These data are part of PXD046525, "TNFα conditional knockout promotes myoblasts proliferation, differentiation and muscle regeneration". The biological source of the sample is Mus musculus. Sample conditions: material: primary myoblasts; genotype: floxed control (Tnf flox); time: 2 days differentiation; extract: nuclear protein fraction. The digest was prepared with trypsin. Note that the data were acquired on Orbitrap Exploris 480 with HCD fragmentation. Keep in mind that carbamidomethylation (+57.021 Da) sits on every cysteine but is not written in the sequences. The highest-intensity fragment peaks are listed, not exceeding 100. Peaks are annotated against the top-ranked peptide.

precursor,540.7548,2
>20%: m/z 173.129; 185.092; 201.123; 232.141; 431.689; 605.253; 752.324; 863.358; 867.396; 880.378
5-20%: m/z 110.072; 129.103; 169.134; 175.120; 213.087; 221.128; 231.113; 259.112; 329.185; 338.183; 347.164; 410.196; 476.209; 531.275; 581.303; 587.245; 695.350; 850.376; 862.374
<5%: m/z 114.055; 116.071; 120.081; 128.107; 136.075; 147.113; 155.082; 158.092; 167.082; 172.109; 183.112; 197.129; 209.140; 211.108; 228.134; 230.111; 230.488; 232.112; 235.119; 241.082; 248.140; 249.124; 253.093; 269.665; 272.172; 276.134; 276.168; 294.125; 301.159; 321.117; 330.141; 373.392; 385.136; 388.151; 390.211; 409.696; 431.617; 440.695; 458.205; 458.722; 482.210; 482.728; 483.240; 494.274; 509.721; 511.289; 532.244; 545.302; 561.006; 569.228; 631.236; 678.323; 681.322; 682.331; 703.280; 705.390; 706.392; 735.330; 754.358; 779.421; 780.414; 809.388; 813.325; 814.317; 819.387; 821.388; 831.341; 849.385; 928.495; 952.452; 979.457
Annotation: 175.12: y1 | 232.14: y2 | 347.16: y3 | 476.21: y4 | 605.25: y5 | 752.32: y6 | 880.38: y7 | 440.70: y7^2 | 979.46: y8 | 201.12: b2 | 329.19: b3 | 158.09: y1-17 | 330.14: y3-17 | 458.21: y4-18 | 587.25: y5-18 | 294.13: y5-18^2 | 862.37: y7-18 | 863.36: y7-17 | 431.69: y7-18^2 | 183.11: b2-18 | 831.34: b7-18 | 173.13: a2 | 532.24: prec-17^2 | 228.13: internal VQ | 248.14: internal QF-28 | 276.13: internal QF | 120.08: imm. F
Best match: TVQFEEN(deam)GR
Assignment confidence: 99%
Runners-up: none found
Mods: deamidation on N7
Chemical formula: C45H69N13O18
Calculated monoisotopic mass: 1079.4884 Da
Mass error: +6.2 ppm
Matched intensity: 59%
Bond coverage: 8 of 8
From protein: T-complex protein 1 subunit gamma (Cct3, P80318)
Protein positions: 182-190
Neutral mass: 1079.495 Da
Stretches of unproven order: none